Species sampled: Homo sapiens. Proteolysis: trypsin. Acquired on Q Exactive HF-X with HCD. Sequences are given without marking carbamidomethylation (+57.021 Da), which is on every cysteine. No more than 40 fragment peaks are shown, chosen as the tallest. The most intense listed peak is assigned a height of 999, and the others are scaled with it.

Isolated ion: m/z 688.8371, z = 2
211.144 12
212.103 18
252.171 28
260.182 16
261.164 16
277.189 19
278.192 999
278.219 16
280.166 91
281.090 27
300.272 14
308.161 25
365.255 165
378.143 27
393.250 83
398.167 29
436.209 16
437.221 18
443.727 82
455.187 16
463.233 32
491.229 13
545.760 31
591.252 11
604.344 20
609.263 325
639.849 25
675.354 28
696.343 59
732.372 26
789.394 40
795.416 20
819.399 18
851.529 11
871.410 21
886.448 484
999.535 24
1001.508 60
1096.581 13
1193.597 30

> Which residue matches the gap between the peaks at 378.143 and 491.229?
Here the gap is 113.086, a match for leucine or isoleucine (L/I) with its residue mass of 113.084.

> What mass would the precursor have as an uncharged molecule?
The value is 1375.660 Da, the product of (m/z − 1.00728) and 2.

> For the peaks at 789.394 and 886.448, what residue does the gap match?
The match is proline (P): gap 97.054, residue mass 97.053.

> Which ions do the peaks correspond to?
278.192 y2+ +PR(+6), 675.354 y7+, 732.372 y8+ +G, 789.394 y9+ +G, 886.448 y10+ +P, 443.727 y10++, 999.535 y11+ +L, 1096.581 y12+ +P, 281.090 b2+ +LS(ph), 378.143 b3+ +P, 491.229 b4+ +L, 260.182 y2-H2O+, 261.164 y2-NH3+, 280.166 b3-H3PO4+, 393.250 b4-H3PO4+, 604.344 b7-H3PO4+, 1001.508 b12-H3PO4+, 463.233 a4+, 639.849 parent-H3PO4++, 211.144 internal PL, 212.103 internal PGG, 398.167 internal PGAGD

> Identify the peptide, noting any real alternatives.
  LS(ph)PLPGGPGAGDPR(+6), probability 0.99

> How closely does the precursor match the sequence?
+0.3 ppm, based on a calculated m/z of 688.8369.

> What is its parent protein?
NGFI-A-binding protein 2 (NAB2, Q15742), residues 170 to 183.

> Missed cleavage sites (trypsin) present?
No site was missed.